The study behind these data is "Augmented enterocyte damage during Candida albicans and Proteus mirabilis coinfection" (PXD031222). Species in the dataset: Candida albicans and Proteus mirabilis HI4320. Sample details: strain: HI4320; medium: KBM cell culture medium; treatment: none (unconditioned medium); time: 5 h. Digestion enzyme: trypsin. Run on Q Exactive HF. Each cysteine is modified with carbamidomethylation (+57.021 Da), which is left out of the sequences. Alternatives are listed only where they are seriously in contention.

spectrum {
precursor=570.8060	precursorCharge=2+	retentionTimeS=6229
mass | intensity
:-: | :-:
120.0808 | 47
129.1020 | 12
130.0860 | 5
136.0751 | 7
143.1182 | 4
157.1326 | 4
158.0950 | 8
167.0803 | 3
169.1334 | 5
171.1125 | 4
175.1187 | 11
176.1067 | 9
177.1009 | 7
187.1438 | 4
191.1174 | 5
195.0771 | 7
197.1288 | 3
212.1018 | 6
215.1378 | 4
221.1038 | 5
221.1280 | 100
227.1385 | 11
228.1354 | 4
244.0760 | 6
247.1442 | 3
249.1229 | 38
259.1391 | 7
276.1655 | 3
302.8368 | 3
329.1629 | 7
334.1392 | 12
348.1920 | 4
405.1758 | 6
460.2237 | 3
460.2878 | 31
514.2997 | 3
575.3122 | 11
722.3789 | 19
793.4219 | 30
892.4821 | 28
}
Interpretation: TFVAFDAITR 99%
PTMs: none
Theoretical neutral mass: 1139.5975 Da
Error: -0.1 ppm
Explained intensity: 77%
Bond coverage: 7 of 9
Source protein: Cysteine--tRNA ligase (cysS, B4F1M6)
Residues: 43-52
Taxon: Proteus mirabilis
Measured neutral mass: 1139.597 Da
Peaks accounted for: 221.1280 a2+, 120.0808 imm. F, 249.1229 b2+, 460.2878 y4+, 793.4219 y7+, 892.4821 y8+, 722.3789 y6+, 334.1392 int(AFD), 175.1187 y1+, 575.3122 y5+, 158.0950 y1-NH3+, 259.1391 y2-NH3+, 405.1758 int(AFDA), 215.1378 int(IT), 143.1182 int(VA-CO), 187.1438 int(IT-CO), 348.1920 b3+, 171.1125 int(VA), 197.1288 int(IT-H2O), 247.1442 int(FV), 276.1655 y2+